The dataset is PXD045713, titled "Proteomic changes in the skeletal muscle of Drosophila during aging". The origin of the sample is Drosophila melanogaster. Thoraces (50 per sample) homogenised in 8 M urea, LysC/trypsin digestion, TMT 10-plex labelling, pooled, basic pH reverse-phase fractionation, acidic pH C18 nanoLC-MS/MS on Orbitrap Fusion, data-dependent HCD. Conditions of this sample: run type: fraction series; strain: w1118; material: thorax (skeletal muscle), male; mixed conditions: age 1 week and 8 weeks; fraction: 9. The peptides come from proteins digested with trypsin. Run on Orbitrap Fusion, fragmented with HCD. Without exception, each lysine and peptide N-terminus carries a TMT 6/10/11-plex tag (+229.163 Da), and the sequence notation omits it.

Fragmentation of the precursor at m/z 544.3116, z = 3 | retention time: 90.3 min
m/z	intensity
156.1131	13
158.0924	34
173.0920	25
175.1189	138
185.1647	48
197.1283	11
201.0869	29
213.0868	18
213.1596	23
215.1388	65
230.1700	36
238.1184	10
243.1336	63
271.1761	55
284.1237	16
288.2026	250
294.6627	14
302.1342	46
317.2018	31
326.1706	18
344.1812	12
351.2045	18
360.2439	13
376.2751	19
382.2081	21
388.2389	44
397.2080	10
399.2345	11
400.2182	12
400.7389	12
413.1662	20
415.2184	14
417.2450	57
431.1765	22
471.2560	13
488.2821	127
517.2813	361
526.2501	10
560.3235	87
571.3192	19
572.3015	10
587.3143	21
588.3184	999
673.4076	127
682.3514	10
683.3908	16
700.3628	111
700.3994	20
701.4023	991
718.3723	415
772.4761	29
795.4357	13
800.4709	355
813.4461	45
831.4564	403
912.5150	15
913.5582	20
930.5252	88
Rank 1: SAEALVLETAEIR [0.99]
Mods: only the fixed ones
Molecular formula: C68[13C]4H124N17[15N]O24
Theoretical neutral mass: 1629.9140 Da
Error: -0.7 ppm
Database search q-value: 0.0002
Protein: Host cell factor (Hcf, Q9V4C8)
Protein positions: 1141-1153
Taxon: Drosophila melanogaster
Measured neutral mass: 1629.913 Da
Order not fixed by the main ion series: E8-T9
What each peak is:
- 158.0924: y1-17
- 173.0920: TA internal
- 175.1189: y1
- 185.1647: LV-28 internal
- 201.0869: AE internal
- 213.1596: LV internal
- 215.1388: LE-28 internal
- 230.1700: whole tag
- 243.1336: LE internal
- 271.1761: y2-17
- 284.1237: ETA-18 internal
- 288.2026: y2
- 302.1342: ETA internal
- 317.2018: b1
- 326.1706: LET-18 internal
- 344.1812: LET internal
- 360.2439: a2
- 388.2389: b2
- 399.2345: y3-18
- 400.2182: y3-17
- 415.2184: LETA internal
- 417.2450: y3
- 431.1765: ETAE internal
- 471.2560: y4-17
- 488.2821: y4
- 517.2813: b3
- 560.3235: a4
- 571.3192: y5-18
- 572.3015: y5-17
- 588.3184: b4
- 673.4076: a5
- 683.3908: b5-18
- 700.3628: y6-18
- 701.4023: b5
- 718.3723: y6
- 772.4761: a6
- 800.4709: b6
- 813.4461: y7-18
- 831.4564: y7
- 912.5150: y8-18
- 913.5582: b7
- 930.5252: y8